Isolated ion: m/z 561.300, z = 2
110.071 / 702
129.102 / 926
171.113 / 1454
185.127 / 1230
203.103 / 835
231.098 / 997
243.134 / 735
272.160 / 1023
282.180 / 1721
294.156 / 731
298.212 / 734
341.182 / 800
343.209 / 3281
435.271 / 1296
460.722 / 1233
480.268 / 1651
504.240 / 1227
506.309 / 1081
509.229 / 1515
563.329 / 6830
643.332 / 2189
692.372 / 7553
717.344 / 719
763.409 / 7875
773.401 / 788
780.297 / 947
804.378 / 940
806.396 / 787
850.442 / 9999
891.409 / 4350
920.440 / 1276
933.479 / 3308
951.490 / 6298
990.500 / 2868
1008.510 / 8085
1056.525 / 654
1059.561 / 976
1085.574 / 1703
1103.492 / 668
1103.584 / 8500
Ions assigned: 110.071 imm. H; 171.113 b2+; 185.127 y1+; 272.160 b3+; 298.212 y2+; 341.182 b4-H2O+; 435.271 y3+; 506.309 y4+; 563.329 y5+; 692.372 y6+; 763.409 y7+; 850.442 y8+; 933.479 y9-H2O+; 951.490 y9+; 990.500 y10-H2O+; 1008.510 y10+
Rank 1: LGTSAEGAHLR[Label:13C(6)15N(4)]
Match probability: 99%
Mods: a heavy SILAC label on R11
Backbone bonds with an ion: 10 of 10
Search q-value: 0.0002
Source protein: Rab3 GTPase-activating protein catalytic subunit (RAB3GAP1, Q15042)
Observed mass: 1120.585 Da
Order taken from the database: none

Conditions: The sample was taken from Homo sapiens. Recorded for this sample: strain: Jurkat T cells with heavy-labelled Raji B cells; material: PD-1-OST affinity-purified complexes from cell lysate; extract: Strep-Tactin affinity purification. The protease used was trypsin. Acquired on Orbitrap Fusion Lumos. Where isotope peaks gave a fragment's charge, it was converted to its singly charged m/z.